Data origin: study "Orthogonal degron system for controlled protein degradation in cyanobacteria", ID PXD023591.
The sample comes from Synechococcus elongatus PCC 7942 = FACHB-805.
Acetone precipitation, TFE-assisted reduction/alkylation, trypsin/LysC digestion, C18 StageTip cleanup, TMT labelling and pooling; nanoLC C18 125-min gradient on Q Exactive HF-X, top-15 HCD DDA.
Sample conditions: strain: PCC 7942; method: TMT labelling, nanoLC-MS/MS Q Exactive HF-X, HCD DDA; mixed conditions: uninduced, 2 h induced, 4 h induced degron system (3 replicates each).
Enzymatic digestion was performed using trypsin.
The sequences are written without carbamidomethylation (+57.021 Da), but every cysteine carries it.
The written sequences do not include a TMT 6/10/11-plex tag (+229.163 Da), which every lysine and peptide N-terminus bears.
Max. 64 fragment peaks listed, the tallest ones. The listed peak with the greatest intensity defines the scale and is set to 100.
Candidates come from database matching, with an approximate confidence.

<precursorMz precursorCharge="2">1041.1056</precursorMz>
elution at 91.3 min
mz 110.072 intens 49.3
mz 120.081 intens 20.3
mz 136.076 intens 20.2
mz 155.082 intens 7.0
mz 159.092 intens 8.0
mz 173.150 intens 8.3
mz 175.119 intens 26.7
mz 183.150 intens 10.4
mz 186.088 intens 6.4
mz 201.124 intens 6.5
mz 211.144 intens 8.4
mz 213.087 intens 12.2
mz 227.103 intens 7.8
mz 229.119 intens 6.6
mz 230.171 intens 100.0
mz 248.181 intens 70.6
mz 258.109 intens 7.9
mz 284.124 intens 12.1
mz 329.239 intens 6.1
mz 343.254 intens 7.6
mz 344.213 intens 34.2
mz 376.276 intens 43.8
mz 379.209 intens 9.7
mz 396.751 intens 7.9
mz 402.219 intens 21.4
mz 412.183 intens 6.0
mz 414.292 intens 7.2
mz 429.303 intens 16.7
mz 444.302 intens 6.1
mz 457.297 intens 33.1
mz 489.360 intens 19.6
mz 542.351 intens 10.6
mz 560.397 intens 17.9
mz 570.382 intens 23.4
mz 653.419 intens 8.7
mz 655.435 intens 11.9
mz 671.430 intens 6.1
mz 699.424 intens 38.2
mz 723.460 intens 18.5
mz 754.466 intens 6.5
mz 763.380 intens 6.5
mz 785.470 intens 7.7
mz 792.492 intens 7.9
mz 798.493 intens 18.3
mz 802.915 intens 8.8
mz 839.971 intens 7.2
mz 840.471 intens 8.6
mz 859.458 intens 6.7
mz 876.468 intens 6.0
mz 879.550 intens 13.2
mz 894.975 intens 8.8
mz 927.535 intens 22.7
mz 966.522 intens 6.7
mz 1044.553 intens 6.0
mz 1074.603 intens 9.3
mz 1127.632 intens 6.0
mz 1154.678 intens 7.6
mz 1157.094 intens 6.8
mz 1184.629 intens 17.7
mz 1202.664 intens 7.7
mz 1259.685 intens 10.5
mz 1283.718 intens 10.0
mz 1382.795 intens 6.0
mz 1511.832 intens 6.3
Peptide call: NILEVEFQGVYALK
Probability: 0.99
Elemental formula: C92[13C]8H159N19[15N]2O26 | Matched intensity: 54% | Backbone bonds with an ion: 13 of 13 | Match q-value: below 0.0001 | Source protein: Circadian clock oscillator protein KaiB (kaiB, Q79PF5)
Matched peaks:
120.081 → immonium F
136.076 → immonium Y
186.088 → int(QG)
201.124 → int(EV-28)
229.119 → int(EV)
230.171 → whole tag
344.213 → b1
376.276 → y1
429.303 → a2
457.297 → b2
489.360 → y2
560.397 → y3
570.382 → b3
671.430 → a4
699.424 → b4
723.460 → y4
798.493 → b5
879.550 → y6
927.535 → b6
1074.603 → b7
1154.678 → y8
1202.664 → b8
1259.685 → b9
1283.718 → y9
1382.795 → y10
1511.832 → y11